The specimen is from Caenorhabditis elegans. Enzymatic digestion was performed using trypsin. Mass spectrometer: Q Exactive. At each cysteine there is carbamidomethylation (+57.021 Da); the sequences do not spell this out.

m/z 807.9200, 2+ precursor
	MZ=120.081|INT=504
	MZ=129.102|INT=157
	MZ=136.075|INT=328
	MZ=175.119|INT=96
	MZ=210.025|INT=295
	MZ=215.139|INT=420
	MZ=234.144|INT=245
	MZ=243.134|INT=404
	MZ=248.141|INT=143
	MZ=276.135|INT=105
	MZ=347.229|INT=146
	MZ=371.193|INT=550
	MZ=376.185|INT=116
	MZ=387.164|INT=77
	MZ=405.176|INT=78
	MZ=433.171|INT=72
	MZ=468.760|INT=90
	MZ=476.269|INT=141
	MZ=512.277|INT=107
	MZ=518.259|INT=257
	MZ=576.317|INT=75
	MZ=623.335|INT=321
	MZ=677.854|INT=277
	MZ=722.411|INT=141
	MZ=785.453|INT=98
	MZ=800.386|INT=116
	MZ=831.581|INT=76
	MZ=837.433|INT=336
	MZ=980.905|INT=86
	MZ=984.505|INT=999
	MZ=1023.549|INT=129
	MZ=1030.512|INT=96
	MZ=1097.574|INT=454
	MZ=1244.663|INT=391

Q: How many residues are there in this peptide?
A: Length: 13 residues.

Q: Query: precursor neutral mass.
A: In daltons, 1613.825, from (m/z − 1.00728) × 2.

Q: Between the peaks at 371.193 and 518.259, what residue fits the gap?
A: For a gap of 147.066, the match is phenylalanine (F), with residue mass 147.068.

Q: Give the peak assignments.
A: immonium F = 120.081, y(1)-H2O = 129.102, a(2) = 215.139, y(2) = 234.144, b(2) = 243.134, internal-QF-CO = 248.141, internal-QF = 276.135, y(3) = 347.229, b(3) = 371.193, internal-IFD = 376.185, internal-EQF-H2O = 387.164, internal-EQF = 405.176, y(4) = 476.269, b(4) = 518.259, y(5) = 623.335, y(11)-H2O++ = 677.854, y(6) = 722.411, y(7) = 837.433, y(8) = 984.505, y(9) = 1097.574, y(10) = 1244.663

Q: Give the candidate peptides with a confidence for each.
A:
#1 LEQFIFDVFELSK | 99%

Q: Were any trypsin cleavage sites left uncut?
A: No site was missed.

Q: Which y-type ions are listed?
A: y2, y3, y4, y5, y6, y7, y8, y9 and y10.